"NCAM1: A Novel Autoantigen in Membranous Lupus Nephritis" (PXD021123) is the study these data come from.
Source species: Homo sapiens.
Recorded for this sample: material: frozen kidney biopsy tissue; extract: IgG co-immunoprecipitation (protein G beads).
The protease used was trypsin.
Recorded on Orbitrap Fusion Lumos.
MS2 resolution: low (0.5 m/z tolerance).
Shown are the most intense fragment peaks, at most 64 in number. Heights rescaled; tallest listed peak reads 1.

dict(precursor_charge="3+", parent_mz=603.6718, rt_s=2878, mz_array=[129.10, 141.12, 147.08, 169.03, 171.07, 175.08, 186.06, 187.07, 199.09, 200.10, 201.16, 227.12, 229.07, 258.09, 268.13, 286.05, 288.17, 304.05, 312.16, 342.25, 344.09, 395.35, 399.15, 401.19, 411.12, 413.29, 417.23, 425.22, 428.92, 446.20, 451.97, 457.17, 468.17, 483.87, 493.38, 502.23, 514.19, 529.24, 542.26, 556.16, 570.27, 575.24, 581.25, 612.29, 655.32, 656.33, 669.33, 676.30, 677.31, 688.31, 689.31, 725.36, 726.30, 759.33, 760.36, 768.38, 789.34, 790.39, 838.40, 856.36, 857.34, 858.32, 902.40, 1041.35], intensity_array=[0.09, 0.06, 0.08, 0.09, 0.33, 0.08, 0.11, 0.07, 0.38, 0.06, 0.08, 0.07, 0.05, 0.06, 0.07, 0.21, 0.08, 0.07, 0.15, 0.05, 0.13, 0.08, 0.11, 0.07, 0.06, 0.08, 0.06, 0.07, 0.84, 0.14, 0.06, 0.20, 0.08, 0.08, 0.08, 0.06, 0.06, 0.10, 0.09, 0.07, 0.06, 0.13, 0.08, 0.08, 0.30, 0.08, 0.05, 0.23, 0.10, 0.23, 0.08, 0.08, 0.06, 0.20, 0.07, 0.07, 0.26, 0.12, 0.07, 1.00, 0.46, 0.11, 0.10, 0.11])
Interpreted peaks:
147.08 → y1 +K
446.20 → y4 +GIE
575.24 → y5 +E
288.17 → y5++
688.31 → y6 +L
759.33 → y7 +A
856.36 → y8 +P
428.92 → y8++
1041.35 → y10 +GQ
199.09 → b2 +VV
312.16 → b3 +I
425.22 → b4 +L
655.32 → b6 +DD
768.38 → b7 +L
413.29 → b8++ +G
129.10 → y1-H2O
258.09 → y2-H2O
838.40 → y8-H2O
483.87 → y9-H2O++
468.17 → b9-H2O++
171.07 → a2
656.33 → b6 iso1
689.31 → y6 iso1
760.36 → y7 iso1
857.34 → y8 iso1
Best match: VVILDDLGQPALEGIEK (confidence 99%)
Modified residues: none
Monoisotopic mass: 1807.9931 Da
Error: +0.2 ppm
Bond coverage: 12 of 16
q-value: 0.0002
From protein: FRAS1-related extracellular matrix protein 2 (FREM2, Q5SZK8)
Species: Homo sapiens